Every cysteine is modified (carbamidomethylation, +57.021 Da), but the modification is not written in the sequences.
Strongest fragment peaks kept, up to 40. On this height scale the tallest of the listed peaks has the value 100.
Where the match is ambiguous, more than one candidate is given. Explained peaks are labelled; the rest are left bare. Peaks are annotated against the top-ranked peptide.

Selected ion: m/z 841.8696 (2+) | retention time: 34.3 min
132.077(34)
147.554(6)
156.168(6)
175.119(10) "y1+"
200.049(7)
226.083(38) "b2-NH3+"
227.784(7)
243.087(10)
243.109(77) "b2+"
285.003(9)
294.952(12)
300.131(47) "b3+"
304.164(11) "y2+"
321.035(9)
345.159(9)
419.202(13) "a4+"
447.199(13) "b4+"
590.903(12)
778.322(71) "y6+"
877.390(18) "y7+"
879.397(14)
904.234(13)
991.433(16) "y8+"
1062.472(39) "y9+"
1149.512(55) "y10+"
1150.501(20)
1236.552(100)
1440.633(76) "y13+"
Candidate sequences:
1) NQGFSSANVSEEEER 0.99
Modified residues: none
Precursor mass error: +4.0 ppm
Explained intensity: 64%
Cleavages seen: 10 of 14
Protein: Uncharacterized protein C19orf44 (C19orf44, Q9H6X5)

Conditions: The biological source of the sample is Homo sapiens. Fragmentation by HCD.